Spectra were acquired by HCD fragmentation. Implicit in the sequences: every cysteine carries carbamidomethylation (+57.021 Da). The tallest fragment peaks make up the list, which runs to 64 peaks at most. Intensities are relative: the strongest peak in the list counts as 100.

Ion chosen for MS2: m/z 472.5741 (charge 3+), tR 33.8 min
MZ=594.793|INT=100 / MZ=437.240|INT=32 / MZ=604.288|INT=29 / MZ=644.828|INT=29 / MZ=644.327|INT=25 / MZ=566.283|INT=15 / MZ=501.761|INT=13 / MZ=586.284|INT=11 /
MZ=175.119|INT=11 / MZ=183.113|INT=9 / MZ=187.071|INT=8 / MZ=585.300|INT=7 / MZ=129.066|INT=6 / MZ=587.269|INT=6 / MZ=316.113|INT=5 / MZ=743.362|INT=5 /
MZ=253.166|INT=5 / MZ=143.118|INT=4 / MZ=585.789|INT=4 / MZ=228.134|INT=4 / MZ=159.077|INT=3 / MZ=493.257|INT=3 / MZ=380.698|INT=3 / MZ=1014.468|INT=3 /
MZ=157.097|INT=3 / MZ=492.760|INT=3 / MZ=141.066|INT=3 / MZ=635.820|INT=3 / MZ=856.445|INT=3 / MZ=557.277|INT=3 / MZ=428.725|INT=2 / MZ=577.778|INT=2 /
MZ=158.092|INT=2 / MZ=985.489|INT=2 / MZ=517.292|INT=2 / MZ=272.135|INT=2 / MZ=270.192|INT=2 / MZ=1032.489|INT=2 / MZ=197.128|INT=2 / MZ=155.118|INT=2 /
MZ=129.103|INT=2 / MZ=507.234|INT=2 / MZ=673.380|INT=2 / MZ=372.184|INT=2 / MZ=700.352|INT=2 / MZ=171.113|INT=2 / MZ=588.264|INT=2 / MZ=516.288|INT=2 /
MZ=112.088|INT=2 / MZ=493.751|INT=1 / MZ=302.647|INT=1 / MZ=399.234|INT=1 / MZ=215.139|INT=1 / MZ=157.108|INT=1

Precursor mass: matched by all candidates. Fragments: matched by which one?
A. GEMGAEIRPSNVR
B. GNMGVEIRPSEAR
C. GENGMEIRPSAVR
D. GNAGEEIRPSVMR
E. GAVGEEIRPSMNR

E.

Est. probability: 0.99
Marked peaks: y10²⁺ = 594.793, y7²⁺ = 437.240, y5 = 604.288, y11²⁺ isotope = 644.828, y11²⁺ = 644.327, y9²⁺ = 566.283, y8²⁺ = 501.761, y1 = 175.119, internal-GE = 187.071, b2 = 129.066, internal-GEE = 316.113, y6-NH3 = 743.362, internal-AV-CO = 143.118, y10-H2O²⁺ = 585.789, b3 = 228.134, internal-GE-CO = 159.077, y6²⁺ = 380.698, internal-VG = 157.097, y8-H2O²⁺ = 492.760, y11-NH3²⁺ = 635.820, y7-NH3 = 856.445, y9-H2O²⁺ = 557.277, y7-NH3²⁺ = 428.725, y1-NH3 = 158.092, y8-NH3 = 985.489, y2-NH3 = 272.135, internal-IR = 270.192, internal-VG-CO = 129.103, y4 = 507.234, y6-NH3²⁺ = 372.184, internal-AV = 171.113, imm(R-NH3) = 112.088, y5²⁺ = 302.647, internal-EIR = 399.234, y1-H2O = 157.108